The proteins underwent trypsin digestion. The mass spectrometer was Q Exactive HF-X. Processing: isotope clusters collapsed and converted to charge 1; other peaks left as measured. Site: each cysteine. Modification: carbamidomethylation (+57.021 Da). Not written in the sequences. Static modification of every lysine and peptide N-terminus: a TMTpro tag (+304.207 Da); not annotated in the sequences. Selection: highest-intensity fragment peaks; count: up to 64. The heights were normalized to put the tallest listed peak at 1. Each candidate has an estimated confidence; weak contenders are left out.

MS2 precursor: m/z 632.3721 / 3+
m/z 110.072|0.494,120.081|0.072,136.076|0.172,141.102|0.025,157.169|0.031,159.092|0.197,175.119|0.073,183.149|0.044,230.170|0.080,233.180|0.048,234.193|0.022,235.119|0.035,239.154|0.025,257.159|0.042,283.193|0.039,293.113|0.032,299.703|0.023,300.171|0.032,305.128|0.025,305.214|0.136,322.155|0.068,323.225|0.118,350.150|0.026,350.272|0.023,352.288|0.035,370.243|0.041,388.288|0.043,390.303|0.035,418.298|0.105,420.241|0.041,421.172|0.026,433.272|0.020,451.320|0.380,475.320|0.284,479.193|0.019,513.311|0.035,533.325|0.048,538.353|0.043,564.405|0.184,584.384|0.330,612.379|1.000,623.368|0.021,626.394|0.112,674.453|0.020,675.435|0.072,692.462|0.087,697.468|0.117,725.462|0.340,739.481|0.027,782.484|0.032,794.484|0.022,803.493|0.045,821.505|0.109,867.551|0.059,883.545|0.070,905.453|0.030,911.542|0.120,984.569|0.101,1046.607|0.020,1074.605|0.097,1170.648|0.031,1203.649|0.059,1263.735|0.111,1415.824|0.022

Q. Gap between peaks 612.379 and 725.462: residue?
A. The two peaks differ by 113.083; this matches leucine or isoleucine (L/I), residue mass 113.084.

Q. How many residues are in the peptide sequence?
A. Its length is 10 residues.

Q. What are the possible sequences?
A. {"LGHIWYEQLK": 0.99}

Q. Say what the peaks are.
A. y1+ at 451.320 | y2+ at 564.405 | y3+ at 692.462 | y4+ at 821.505 | y5+ at 984.569 | y6+ at 1170.648 | b1+ at 418.298 | b2+ at 475.320 | b3+ at 612.379 | b4+ at 725.462 | b5+ at 911.542 | b6+ at 1074.605 | b7+ at 1203.649 | y3-H2O+ at 674.453 | y3-NH3+ at 675.435 | y4-H2O+ at 803.493 | a1+ at 390.303 | a3+ at 584.384 | a4+ at 697.468 | a5+ at 883.545 | a6+ at 1046.607 | int YE at 293.113 | int IW at 300.171 | int WY-CO at 322.155 | int WY at 350.150 | int YEQ at 421.172 | int WYE at 479.193 | immonium H at 110.072 | immonium Y at 136.076 | immonium W at 159.092 | tag ion at 305.214

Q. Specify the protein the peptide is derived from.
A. Anoctamin (ANO10, A0A9F3W0K2), residues 181 to 190.

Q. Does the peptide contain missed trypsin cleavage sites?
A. No site was missed.